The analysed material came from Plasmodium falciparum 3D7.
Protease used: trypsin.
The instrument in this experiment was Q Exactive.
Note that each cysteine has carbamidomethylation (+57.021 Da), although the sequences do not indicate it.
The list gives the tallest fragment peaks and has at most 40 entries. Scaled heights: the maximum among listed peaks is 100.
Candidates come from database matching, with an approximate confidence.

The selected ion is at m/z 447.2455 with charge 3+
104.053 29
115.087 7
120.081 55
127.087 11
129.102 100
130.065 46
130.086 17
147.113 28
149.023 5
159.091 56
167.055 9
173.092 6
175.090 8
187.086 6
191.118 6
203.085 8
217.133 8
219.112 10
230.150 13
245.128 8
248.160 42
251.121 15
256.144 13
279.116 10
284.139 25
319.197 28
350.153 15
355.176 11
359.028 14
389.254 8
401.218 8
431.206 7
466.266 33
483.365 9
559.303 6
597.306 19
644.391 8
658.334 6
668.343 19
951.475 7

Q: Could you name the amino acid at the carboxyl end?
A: Residue: lysine (K).

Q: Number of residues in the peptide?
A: Number of residues: 11.

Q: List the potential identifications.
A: LKFPWAMFATK
How sure: confident
Next best: none found

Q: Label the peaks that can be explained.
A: y1 at 147.113; y2 at 248.160; y3 at 319.197; y4 at 466.266; y5 at 597.306; y6 at 668.343; y8 at 951.475; b3 at 389.254; y1-H2O at 129.102; y1-NH3 at 130.086; y2-H2O at 230.150; int. AT at 173.092; int. AM-CO at 175.090; int. FA-CO at 191.118; int. AM at 203.085; int. FP-CO at 217.133; int. FA at 219.112; int. FP at 245.128; int. MF-CO at 251.121; int. PW-CO at 256.144; int. MF at 279.116; int. PW at 284.139; int. AMF at 350.153; int. PWA at 355.176; int. FPW at 431.206; int. KFPW at 559.303; immonium M at 104.053; immonium F at 120.081; immonium W at 159.091

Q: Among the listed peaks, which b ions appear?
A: b3.